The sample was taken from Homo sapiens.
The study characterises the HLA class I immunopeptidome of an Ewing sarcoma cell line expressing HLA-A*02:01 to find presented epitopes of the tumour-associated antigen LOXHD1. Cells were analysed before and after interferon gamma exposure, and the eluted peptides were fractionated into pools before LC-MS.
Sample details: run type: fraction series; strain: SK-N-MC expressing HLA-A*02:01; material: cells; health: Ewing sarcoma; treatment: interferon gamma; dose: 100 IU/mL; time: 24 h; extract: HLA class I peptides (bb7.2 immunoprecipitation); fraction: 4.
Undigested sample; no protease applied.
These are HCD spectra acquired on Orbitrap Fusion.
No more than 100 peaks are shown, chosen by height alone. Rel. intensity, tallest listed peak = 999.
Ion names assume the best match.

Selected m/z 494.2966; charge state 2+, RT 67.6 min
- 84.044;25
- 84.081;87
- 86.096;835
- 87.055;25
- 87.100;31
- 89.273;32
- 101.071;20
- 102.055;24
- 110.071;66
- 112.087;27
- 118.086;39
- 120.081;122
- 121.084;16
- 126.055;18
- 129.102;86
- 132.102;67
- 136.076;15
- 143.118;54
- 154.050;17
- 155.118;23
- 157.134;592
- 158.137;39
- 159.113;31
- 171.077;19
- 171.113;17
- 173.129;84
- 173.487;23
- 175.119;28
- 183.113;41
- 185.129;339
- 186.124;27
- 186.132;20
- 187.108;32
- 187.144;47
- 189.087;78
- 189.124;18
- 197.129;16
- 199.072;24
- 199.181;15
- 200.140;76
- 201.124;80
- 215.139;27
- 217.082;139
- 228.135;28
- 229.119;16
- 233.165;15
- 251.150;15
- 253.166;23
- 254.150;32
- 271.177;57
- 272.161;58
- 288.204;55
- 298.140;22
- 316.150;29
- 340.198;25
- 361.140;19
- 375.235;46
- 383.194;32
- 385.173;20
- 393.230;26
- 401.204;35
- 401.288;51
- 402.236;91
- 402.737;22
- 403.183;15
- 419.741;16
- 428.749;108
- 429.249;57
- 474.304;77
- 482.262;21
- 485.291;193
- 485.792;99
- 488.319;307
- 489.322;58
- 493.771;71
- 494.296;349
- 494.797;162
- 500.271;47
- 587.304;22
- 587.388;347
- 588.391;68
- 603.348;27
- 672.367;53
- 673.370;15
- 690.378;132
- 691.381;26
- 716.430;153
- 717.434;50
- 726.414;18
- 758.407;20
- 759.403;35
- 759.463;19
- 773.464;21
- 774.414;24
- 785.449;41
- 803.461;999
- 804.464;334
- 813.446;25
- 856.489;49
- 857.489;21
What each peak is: 84.04 [E-H2O immonium], 86.10 [L/I immonium], 87.10 [L/I immonium M+1], 102.06 [E immonium], 112.09 [R-NH3 immonium], 132.10 [y1], 157.13 [a2], 158.14 [a2 M+1], 159.11 [internal VS-CO], 173.13 [internal LS-CO], 183.11 [internal LS-H2O], 185.13 [b2], 186.13 [b2 M+1], 187.11 [internal VS], 189.09 [internal SE-CO], 199.07 [internal SE-H2O], 201.12 [internal LS], 217.08 [internal SE], 229.12 [internal EV], 254.15 [b3-H2O], 271.18 [y2-NH3], 272.16 [b3], 288.20 [y2], 298.14 [internal SEV-H2O], 316.15 [internal SEV], 383.19 [b4-H2O], 393.23 [y7-H2O²⁺], 401.20 [b4], 401.29 [y3], 402.24 [y7²⁺], 402.74 [y7²⁺ M+1], 403.18 [internal SEVS], 419.74 [b8-H2O²⁺], 428.75 [b8²⁺], 429.25 [b8²⁺ M+1], 482.26 [b5-H2O], 485.29 [precursor-H2O²⁺], 485.79 [precursor-H2O²⁺ M+1], 488.32 [y4], 489.32 [y4 M+1], 494.30 [precursor²⁺], 494.80 [precursor²⁺ M+1], 500.27 [b5], 587.30 [b6], 587.39 [y5], 588.39 [y5 M+1], 716.43 [y6], 717.43 [y6 M+1], 785.45 [y7-H2O], 803.46 [y7], 804.46 [y7 M+1], 856.49 [b8], 857.49 [b8 M+1]
Interpretation: ALSEVSLRL (prob. 99%)
PTMs: none | Molecular formula: C43H78N12O14 | Calculated monoisotopic mass: 986.5760 Da | Matched intensity: 80% | Cleavages seen: 7 of 8 | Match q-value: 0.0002 | Protein match: N-alpha-acetyltransferase 60 (NAA60, Q9H7X0) | Protein positions: 9-17 | Species: Homo sapiens | Precursor neutral mass: 986.579 Da